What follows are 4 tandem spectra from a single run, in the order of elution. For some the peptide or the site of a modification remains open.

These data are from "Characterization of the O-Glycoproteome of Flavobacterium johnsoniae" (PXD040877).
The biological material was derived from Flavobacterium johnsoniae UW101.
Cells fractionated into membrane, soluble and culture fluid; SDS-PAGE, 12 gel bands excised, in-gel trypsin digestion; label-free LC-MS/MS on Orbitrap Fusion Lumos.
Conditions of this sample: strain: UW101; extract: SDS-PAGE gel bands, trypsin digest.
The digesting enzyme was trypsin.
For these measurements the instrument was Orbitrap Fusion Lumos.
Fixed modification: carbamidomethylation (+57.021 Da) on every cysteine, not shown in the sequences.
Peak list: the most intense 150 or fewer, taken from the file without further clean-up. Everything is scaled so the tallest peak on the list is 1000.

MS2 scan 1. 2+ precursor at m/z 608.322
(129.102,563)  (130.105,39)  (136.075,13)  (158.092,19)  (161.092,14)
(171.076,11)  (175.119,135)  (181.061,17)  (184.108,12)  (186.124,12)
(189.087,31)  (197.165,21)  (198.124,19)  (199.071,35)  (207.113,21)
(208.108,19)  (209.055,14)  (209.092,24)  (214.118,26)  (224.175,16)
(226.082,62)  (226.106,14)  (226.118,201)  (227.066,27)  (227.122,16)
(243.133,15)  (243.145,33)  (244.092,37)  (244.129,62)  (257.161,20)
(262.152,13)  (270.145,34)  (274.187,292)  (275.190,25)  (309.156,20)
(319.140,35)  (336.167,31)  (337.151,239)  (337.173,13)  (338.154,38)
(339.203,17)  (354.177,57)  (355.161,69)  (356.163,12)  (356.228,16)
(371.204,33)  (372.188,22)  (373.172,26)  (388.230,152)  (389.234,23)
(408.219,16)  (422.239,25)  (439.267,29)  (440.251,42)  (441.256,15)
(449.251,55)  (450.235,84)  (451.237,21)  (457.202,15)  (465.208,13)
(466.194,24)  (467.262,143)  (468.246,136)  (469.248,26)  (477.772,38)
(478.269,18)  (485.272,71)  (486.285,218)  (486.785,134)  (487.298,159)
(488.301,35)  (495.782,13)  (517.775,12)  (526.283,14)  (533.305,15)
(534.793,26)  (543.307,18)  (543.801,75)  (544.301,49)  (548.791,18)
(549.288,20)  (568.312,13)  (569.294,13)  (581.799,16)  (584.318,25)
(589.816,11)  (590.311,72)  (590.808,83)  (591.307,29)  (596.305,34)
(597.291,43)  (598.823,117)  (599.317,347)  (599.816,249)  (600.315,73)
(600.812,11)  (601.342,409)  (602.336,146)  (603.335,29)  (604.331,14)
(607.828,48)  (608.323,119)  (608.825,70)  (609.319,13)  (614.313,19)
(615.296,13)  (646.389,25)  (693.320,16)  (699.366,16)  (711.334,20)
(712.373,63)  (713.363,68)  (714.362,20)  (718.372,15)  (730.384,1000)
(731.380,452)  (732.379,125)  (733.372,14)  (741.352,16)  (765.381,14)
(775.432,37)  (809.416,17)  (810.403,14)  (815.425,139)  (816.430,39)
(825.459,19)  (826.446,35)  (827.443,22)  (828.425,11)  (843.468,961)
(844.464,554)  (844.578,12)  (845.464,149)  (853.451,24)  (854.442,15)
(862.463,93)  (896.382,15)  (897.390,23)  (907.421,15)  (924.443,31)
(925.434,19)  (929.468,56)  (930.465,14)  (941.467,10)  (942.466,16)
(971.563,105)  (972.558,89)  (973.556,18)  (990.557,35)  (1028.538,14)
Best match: ENKLENVNVR as its M+1 isotope, probability 90%
Matched intensity: 63%
Bonds covered: 9 of 9
Residues whose order the peaks leave open: none
Annotated peaks:
- y1-NH3, 158.09
- y1, 175.12
- int NV-CO, 186.12
- int NV, 214.12
- b2-H2O, 226.08
- b2-NH3, 227.07
- int LE, 243.13
- int NK, 243.15
- b2, 244.09
- y2-NH3, 257.16
- y2, 274.19
- y2+i, 275.19
- b3-H2O, 354.18
- b3-NH3, 355.16
- b3-NH3+i, 356.16
- int NKL, 356.23
- y3-NH3, 371.20
- b3, 372.19
- y3, 388.23
- y3+i, 389.23
- y7(2+), 422.24
- int ENVN, 457.20
- b4-H2O, 467.26
- b4-NH3, 468.25
- b4-NH3+i, 469.25
- y8-NH3(2+), 477.77
- y8-NH3(2+)+i, 478.27
- b4, 485.27
- y8(2+), 486.29
- y8(2+)+i, 486.79
- y4, 487.30
- y4+i, 488.30
- y9-NH3(2+), 534.79
- y9(2+), 543.31
- y5-NH3, 584.32
- b5-H2O, 596.31
- b5-NH3, 597.29
- precursor-H2O(2+), 598.82
- precursor-NH3(2+), 599.32
- precursor-NH3(2+)+i, 599.82
- precursor-NH3(2+)+2i, 600.32
- precursor-NH3(2+)+3i, 600.81
- y5, 601.34
- precursor(2+), 607.83
- b5, 614.31
- b6-NH3, 711.33
- y6-H2O, 712.37
- y6-NH3, 713.36
- y6-NH3+i, 714.36
- y6, 730.38
- b7-H2O, 809.42
- b7-NH3, 810.40
- y7-H2O, 825.46
- y7-NH3, 826.45
- y7-NH3+i, 827.44
- y7, 843.47
- y7+i, 844.46
- y7+2i, 845.46
- b8-NH3, 924.44
- b8, 941.47
- b8+i, 942.47
- y8, 971.56
- y8+i, 972.56
- y8+2i, 973.56

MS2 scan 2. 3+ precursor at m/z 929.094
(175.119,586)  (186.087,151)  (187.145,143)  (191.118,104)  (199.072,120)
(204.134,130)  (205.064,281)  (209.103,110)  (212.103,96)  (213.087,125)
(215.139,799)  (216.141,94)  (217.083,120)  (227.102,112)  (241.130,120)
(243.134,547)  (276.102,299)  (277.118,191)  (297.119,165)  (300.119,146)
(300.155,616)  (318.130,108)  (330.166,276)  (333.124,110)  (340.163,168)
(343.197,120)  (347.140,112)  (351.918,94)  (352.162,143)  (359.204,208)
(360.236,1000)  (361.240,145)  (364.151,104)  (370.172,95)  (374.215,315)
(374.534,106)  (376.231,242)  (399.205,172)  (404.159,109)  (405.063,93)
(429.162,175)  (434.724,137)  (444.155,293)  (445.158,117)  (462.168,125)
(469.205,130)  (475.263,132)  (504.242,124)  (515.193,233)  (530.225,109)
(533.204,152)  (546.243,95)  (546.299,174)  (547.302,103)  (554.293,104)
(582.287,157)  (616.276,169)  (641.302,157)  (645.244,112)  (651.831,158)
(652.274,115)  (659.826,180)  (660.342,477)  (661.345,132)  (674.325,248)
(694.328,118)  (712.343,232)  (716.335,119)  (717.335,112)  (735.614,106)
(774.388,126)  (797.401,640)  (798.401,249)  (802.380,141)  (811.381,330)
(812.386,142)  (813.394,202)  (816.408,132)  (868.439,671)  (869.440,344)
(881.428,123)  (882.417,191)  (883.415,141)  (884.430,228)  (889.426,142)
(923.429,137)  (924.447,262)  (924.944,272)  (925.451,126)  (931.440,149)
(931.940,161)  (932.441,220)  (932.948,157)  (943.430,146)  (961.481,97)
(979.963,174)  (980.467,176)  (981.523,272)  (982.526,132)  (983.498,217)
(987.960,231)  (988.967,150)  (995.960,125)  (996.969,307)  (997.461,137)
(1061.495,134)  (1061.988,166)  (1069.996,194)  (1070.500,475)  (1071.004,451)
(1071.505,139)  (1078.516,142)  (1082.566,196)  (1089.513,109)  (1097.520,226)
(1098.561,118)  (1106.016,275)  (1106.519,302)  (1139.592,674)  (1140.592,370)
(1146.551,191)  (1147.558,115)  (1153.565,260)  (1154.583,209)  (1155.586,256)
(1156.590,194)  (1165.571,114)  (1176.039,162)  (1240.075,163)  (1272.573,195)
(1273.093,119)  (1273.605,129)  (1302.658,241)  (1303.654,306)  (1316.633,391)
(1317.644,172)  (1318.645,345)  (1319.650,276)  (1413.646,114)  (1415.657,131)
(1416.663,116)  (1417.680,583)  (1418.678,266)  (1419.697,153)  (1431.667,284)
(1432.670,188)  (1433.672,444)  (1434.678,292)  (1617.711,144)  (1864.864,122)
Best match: unidentified

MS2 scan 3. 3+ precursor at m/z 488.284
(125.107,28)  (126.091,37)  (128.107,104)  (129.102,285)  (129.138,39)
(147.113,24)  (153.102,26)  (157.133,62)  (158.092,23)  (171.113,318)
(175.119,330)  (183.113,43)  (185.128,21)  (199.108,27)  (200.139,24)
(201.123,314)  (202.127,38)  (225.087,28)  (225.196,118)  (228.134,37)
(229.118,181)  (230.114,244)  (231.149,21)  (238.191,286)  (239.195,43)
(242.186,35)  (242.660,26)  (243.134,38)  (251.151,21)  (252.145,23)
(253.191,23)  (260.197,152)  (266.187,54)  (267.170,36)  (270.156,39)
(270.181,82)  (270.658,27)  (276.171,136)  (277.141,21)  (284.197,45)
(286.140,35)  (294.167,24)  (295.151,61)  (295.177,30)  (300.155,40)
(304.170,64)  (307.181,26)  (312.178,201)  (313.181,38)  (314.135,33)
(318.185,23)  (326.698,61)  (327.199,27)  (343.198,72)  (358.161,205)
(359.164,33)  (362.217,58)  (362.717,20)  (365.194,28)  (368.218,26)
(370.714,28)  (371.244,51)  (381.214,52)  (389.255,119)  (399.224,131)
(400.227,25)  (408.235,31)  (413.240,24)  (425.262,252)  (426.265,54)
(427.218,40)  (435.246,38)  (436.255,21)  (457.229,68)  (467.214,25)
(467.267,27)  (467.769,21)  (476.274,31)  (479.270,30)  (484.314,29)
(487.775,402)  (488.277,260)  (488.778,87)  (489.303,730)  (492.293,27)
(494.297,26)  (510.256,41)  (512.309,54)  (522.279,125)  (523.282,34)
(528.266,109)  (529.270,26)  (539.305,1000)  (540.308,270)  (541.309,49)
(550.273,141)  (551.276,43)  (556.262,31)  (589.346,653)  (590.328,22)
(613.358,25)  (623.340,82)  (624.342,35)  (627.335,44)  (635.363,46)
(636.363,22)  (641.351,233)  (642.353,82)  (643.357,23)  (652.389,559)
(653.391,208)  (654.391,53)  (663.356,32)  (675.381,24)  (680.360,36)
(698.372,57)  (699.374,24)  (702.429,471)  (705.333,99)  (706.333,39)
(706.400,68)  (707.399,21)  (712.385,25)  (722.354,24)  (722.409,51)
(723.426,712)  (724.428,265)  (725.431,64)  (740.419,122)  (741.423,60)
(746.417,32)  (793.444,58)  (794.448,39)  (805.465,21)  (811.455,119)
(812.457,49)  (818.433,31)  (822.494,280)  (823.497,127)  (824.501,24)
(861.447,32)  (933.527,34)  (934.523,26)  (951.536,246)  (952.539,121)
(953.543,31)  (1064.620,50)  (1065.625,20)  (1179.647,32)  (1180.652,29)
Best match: (+42.01)-IKDIEVAINLHR, probability 90%
Matched intensity: 60%
Bonds covered: 10 of 11
Residues whose order the peaks leave open: I1-K2
Annotated peaks:
- a1, 128.11
- int AI-CO, 157.13
- y1-NH3, 158.09
- int VA, 171.11
- y1, 175.12
- int AI, 185.13
- int IN-CO, 200.14
- int DI-CO, 201.12
- int DI-CO+i, 202.13
- int IN, 228.13
- int DI, 229.12
- int IE, 243.13
- int LH, 251.15
- b2-H2O, 266.19
- b2-NH3, 267.17
- y4(2+), 270.16
- y4(2+)+i, 270.66
- b2, 284.20
- y2-H2O, 294.17
- y2-NH3, 295.15
- int EVA, 300.16
- y2, 312.18
- y2+i, 313.18
- y5-NH3(2+), 318.19
- y5(2+), 326.70
- y5(2+)+i, 327.20
- int DIE, 358.16
- int DIE+i, 359.16
- y6(2+), 362.22
- y6(2+)+i, 362.72
- int NLH, 365.19
- b6(2+), 370.71
- b3-H2O, 381.21
- b3, 399.22
- b3+i, 400.23
- y3-NH3, 408.24
- int IEVA, 413.24
- y3, 425.26
- y3+i, 426.27
- int DIEV, 457.23
- y8-H2O(2+), 467.27
- y8-H2O(2+)+i, 467.77
- y8(2+), 476.27
- a4, 484.31
- b4-H2O, 494.30
- b4, 512.31
- y4-NH3, 522.28
- y4-NH3+i, 523.28
- y4, 539.31
- y4+i, 540.31
- y4+2i, 541.31
- y10(2+), 590.33
- a5, 613.36
- b5-H2O, 623.34
- b5-H2O+i, 624.34
- y5-NH3, 635.36
- y5-NH3+i, 636.36
- b5, 641.35
- b5+i, 642.35
- b5+2i, 643.36
- y5, 652.39
- y5+i, 653.39
- y5+2i, 654.39
- y6-NH3, 706.40
- y6-NH3+i, 707.40
- b6-H2O, 722.41
- y6, 723.43
- y6+i, 724.43
- y6+2i, 725.43
- b6, 740.42
- b6+i, 741.42
- b7-H2O, 793.44
- b7-H2O+i, 794.45
- y7-NH3, 805.47
- b7, 811.46
- b7+i, 812.46
- y7, 822.49
- y7+i, 823.50
- y7+2i, 824.50
- y8-H2O, 933.53
- y8-H2O+i, 934.52
- y8, 951.54
- y8+i, 952.54
- y8+2i, 953.54
- y9, 1064.62
- y9+i, 1065.63
- y10, 1179.65
- y10+i, 1180.65

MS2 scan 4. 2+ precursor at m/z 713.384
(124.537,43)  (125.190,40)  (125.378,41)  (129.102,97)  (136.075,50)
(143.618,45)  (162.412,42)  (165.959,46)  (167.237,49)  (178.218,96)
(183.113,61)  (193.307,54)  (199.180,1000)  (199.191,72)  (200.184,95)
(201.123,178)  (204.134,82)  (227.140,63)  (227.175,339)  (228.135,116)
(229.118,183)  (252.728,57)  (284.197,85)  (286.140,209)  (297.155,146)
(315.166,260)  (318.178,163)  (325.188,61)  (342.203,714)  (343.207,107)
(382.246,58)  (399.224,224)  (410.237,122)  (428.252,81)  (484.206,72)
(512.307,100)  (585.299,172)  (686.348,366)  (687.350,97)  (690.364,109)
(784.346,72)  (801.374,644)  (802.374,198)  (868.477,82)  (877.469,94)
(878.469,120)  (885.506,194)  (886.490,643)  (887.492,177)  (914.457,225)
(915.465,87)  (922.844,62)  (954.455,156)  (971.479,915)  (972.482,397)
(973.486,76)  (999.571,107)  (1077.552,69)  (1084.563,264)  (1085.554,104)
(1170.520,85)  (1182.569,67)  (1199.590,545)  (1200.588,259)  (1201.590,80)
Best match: LIDLGIDTD(-18.01)GLNGK, probability 85%; else anything else, probability 15%
Matched intensity: 71%
Bonds covered: 9 of 13
Residues whose order the peaks leave open: D9-L11, G13-K14
Annotated peaks:
- y1-H2O, 129.10
- a2, 199.18
- a2+i, 200.18
- int ID-CO, 201.12
- y2, 204.13
- b2, 227.18
- int LN, 228.14
- int ID, 229.12
- int LGI, 284.20
- int DLG, 286.14
- y3, 318.18
- b3, 342.20
- b3+i, 343.21
- int IDLG, 399.22
- b5, 512.31
- y6, 585.30
- y7, 686.35
- y7+i, 687.35
- y8-NH3, 784.35
- y8, 801.37
- y8+i, 802.37
- y9, 914.46
- y9+i, 915.47
- y10-NH3, 954.46
- y10, 971.48
- y10+i, 972.48
- y10+2i, 973.49
- y11, 1084.56
- y12-NH3, 1182.57
- y12, 1199.59
- y12+i, 1200.59
- y12+2i, 1201.59